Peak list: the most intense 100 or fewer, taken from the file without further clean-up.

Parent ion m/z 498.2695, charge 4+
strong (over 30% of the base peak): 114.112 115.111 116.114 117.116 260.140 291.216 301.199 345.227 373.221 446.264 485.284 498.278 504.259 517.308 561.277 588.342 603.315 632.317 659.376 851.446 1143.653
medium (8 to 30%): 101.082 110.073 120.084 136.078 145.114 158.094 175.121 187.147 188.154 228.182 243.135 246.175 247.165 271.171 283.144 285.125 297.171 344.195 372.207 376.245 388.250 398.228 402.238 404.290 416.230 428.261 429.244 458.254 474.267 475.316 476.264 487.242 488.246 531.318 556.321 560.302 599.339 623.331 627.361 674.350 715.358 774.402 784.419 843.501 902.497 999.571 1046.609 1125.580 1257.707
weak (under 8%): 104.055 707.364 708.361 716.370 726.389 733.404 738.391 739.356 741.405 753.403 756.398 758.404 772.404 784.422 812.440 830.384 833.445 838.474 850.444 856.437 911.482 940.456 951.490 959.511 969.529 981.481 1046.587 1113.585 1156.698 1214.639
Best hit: (+144.10)-DLMGATNPK(+144.10)DAAAGTIR
Confidence in the match: 99%
Molecular formula: C78[13C]6H144N24[15N]2O27S; Calculated monoisotopic mass: 1989.0557 Da; Precursor mass error: -3.4 ppm; Bonds covered: 14 of 16; Taxon: Acidithiobacillus ferrooxidans; Residues whose order the peaks leave open: G14-I16
Identified fragments: 175.121 [y_1 +R]; 446.264 [y_4 +GTI]; 517.308 [y_5 +A]; 588.342 [y_6 +A]; 659.376 [y_7 +A]; 774.402 [y_8 +D]; 1046.609 [y_9 +K(+144.10)]; 1143.653 [y_10 +P]; 1257.707 [y_11 +N]; 260.140 [b_1 +(+144.10)-D]; 373.221 [b_2 +L]; 504.259 [b_3 +M]; 561.277 [b_4 +G]; 632.317 [b_5 +A]; 158.094 [y_1-NH3]; 271.171 [y_2-NH3]; 428.261 [y_4-H2O]; 429.244 [y_4-NH3]; 756.398 [y_8-H2O]; 715.358 [b_6-H2O]; 830.384 [b_7-NH3]; 345.227 [a_2]; 476.264 [a_3]; 485.284 [internal-PK(+144.10)D]; 556.321 [internal-PK(+144.10)DA]; 104.055 [Imm-M]; 114.112 [reporter ion]; 115.111 [reporter ion]; 116.114 [reporter ion]; 117.116 [reporter ion]

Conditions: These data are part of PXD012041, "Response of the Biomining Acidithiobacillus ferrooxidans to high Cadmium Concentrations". This one is from Acidithiobacillus ferrooxidans ATCC 53993. Experimental condition: strain: ATCC 53993; material: cells; itraq mix: control (114), adapted to 100 mM CdSO4 (115), 60 min shock in 75 mM CdSO4 (116). The protease used was trypsin. Data were collected on TripleTOF 5600.